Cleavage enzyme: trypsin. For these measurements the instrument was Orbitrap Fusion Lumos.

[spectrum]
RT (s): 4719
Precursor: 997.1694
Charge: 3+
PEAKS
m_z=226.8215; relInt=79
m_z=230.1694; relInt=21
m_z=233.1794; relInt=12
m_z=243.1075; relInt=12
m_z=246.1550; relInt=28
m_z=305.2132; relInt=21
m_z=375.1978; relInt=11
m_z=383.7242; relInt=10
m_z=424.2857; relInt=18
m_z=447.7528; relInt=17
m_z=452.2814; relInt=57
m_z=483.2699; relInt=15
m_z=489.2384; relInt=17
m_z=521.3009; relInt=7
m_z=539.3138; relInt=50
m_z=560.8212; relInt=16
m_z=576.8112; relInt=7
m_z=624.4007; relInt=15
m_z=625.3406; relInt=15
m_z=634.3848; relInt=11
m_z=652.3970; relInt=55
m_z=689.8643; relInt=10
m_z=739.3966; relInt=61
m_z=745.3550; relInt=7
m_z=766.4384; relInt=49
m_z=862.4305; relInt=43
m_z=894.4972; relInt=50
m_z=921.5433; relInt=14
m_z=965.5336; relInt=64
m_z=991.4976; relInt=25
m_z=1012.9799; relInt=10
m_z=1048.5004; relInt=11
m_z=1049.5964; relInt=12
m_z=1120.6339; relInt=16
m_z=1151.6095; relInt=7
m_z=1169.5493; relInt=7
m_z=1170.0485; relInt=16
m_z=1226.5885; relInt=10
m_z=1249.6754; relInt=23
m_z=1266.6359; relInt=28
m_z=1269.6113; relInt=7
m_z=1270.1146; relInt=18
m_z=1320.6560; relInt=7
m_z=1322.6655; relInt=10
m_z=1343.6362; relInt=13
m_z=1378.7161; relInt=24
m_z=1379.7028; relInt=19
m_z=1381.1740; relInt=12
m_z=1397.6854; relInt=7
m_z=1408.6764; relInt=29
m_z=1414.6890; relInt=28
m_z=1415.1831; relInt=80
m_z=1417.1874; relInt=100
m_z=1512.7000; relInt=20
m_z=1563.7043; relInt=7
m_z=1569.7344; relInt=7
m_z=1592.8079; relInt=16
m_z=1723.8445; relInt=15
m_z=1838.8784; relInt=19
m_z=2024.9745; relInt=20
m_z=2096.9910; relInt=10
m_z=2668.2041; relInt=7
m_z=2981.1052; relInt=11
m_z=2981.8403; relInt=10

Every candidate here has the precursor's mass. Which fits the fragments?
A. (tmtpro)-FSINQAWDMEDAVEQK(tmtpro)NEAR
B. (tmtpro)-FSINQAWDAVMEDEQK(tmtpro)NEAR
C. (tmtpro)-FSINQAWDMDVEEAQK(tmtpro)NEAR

Choice C ((tmtpro)-FSINQAWDMDVEEAQK(tmtpro)NEAR). In terms of matched b and y ions, the counts are 23 for A, 21 for B and 31 for C.

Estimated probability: 99%
Peak identities: internal NQ 243.1075, y2 246.1550, intact tag 305.2132, y3 375.1978, a1 424.2857, b1 452.2814, y4 489.2384, b2-H2O 521.3009, b2 539.3138, y7^2 560.8212, a3 624.4007, y8^2 625.3406, b3-H2O 634.3848, b3 652.3970, y9^2 689.8643, y10^2 739.3966, b4 766.4384, y12^2 862.4305, b5 894.4972, y5 921.5433, b6 965.5336, parent-NH3^3 991.4976, y14^2 1012.9799, y15^2 1048.5004, y6 1049.5964, y7 1120.6339, b7 1151.6095, y17^2 1169.5493, y17^2 13C 1170.0485, y8 1249.6754, b8 1266.6359, y19^2 1269.6113, y19^2 13C 1270.1146, y9 1378.7161, b9 1397.6854, b10 1512.7000, y11 1592.8079, y12 1723.8445, y13 1838.8784, y14 2024.9745